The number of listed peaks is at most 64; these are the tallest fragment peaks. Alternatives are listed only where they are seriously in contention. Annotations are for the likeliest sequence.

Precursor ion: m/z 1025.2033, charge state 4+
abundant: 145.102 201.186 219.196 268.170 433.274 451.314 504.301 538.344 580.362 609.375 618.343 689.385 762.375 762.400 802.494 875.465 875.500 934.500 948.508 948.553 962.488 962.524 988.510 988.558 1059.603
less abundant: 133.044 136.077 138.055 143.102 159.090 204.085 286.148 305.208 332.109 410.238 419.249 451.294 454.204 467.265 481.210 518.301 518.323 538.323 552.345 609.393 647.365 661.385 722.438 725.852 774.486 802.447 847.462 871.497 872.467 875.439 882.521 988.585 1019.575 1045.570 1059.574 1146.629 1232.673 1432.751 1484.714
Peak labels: Y immonium 136.077 | W immonium 159.090 | intact tag 305.208 | int(TDD) 332.109 | b1 433.274 | y1 451.314 | b2 504.301 | y2 538.344 | y3 609.393 | b4 618.343 | a5 661.385 | b5 689.385 | a7 934.500 | b7 962.488 | y6 1045.570 | b8 1059.574
Top hit: [iTRAQ8plex]-QAGGALC[Carbamidomethyl]PNNYC[Carbamidomethyl]C[Carbamidomethyl]SQFGWC[Carbamidomethyl]GETDDYC[Carbamidomethyl]LASK[iTRAQ8plex] - 0.90
PTMs: an iTRAQ 8-plex tag on the N-terminus, carbamidomethylation on C7, carbamidomethylation on C12, carbamidomethylation on C13, carbamidomethylation on C19, carbamidomethylation on C26 and an iTRAQ 8-plex tag on K30
Theoretical neutral mass: 4096.7732 Da
Explained intensity: 29%
Measured neutral mass: 4096.784 Da
Order not shown by the fragments: L6-C7, N9-D24, Y25-L27

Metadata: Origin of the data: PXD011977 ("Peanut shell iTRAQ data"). In terms of species, the sample is from Arachis hypogaea. Conditions of this sample: run type: fraction series; material: shell; extract: high-pH reversed-phase peptide fraction; itraq channels: mixed treatment conditions. Protease for the digest: trypsin. Analysis was carried out on TripleTOF 5600.